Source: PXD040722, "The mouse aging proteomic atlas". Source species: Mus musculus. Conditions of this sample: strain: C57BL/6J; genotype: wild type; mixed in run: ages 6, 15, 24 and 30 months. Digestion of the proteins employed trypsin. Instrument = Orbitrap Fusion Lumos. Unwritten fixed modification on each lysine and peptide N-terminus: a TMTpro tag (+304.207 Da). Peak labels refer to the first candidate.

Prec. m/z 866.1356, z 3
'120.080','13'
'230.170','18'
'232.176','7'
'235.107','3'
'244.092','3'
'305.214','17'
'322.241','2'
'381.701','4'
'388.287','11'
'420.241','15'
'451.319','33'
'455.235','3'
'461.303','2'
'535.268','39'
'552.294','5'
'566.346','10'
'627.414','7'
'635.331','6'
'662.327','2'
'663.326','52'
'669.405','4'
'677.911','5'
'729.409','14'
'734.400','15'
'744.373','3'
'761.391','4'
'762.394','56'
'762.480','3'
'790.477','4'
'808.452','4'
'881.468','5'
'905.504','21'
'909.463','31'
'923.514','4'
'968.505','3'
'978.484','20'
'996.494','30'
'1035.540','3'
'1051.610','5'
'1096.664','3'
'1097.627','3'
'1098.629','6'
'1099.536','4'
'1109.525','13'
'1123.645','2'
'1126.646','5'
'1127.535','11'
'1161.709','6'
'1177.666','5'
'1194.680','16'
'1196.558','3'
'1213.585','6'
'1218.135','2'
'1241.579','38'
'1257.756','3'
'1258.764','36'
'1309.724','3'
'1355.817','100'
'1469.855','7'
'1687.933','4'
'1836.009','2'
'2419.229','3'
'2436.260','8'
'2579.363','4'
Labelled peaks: 451.319 (y1 +K), 566.346 (y2 +D), 729.409 (y3 +Y), 1161.709 (y4 +K), 1258.764 (y5 +P), 1355.817 (y6 +P), 1469.855 (y7 +N), 1687.933 (y9 +SM), 420.241 (b1 +D), 535.268 (b2 +D), 663.326 (b3 +Q), 762.394 (b4 +V), 909.463 (b5 +F), 996.494 (b6 +S), 1127.535 (b7 +M), 1241.579 (b8 +N), 669.405 (y6-18(2+)), 978.484 (b6-18), 1109.525 (b7-18), 635.331 (a3), 734.400 (a4), 881.468 (a5), 968.505 (a6), 1099.536 (a7), 1213.585 (a8), 235.107 (internal-FS), 244.092 (internal-DQ), 627.414 (internal-PPK), 790.477 (internal-PPKY), 808.452 (internal-PKYD), 905.504 (internal-PPKYD), 120.080 (imm. F), 305.214 (whole tag)
Peptide candidates:
- DDQVFSMNPPKYDK - 99%
Modified residues: only the fixed ones | Monoisotopic mass: 2595.3825 Da | Intensity explained: 81% | Source protein: Myosin-4 (Myh4, Q5SX39) | Organism: Mus musculus | Neutral mass: 2595.385 Da | Stretches of unproven order: none